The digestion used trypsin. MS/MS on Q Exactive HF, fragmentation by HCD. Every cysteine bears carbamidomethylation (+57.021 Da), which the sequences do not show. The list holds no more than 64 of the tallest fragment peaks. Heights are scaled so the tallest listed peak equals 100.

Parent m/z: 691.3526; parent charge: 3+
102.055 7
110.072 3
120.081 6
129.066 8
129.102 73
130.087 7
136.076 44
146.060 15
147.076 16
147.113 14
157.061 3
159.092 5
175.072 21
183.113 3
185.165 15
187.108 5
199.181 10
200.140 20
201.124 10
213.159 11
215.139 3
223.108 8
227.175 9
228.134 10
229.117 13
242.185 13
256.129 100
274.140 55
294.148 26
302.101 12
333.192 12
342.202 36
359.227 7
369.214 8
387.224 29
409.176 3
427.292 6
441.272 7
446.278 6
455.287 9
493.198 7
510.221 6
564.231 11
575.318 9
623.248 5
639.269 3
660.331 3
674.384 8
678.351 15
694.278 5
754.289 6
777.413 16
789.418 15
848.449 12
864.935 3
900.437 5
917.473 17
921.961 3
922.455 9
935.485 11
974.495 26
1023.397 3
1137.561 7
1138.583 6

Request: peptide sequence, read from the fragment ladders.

Precursor: m/z 691.3526; charge: 3+; neutral mass: 2071.036 Da.

Starting from water plus a proton (19.018), the y series reads from the C-terminus:
y1 147.113: +128.095 = K
y2 333.192: +186.079 = W
y3 446.278: +113.086 = L/I
y4 575.318: +129.040 = E
y5 674.384: +99.066 = V
y6 789.418: +115.034 = D
y7 917.473: +128.055 = Q
y8 974.495: +57.022 = G
y9 1137.561: +163.066 = Y
Last y ion to whole peptide (MH+): 934.48 = unidentified residues

b ladder as read from the N-terminus, with a proton (1.007) as the base:
b2 242.185: +241.178 = maybe K + L/I; order not shown
b? 678.351: +436.166 = unidentified residues
b? 777.413: +99.062 = V
b? 848.449: +71.036 = A
b? 935.485: +87.036 = S

What the steps support is [241.178][436.166]VASYGQDVELWK; they leave the rest open. Each L may be isoleucine.

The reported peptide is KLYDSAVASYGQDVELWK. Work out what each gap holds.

KL accounts for the 241.178 gap (calc. 241.179).
YDSA accounts for the 436.166 gap (calc. 436.159).
Peptide mass: 2071.026 Da (calculated).

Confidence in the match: 99%
Labelled peaks:
| m/z | ion |
|---|---|
| 102.055 | E immonium |
| 129.102 | y1-H2O |
| 130.087 | y1-NH3 |
| 136.076 | Y immonium |
| 147.113 | y1 |
| 159.092 | W immonium |
| 242.185 | b2 |
| 333.192 | y2 |
| 342.202 | internal VEL |
| 446.278 | y3 |
| 575.318 | y4 |
| 660.331 | b6-H2O |
| 674.384 | y5 |
| 678.351 | b6 |
| 777.413 | b7 |
| 789.418 | y6 |
| 848.449 | b8 |
| 900.437 | y7-NH3 |
| 917.473 | y7 |
| 935.485 | b9 |
| 974.495 | y8 |
| 1137.561 | y9 |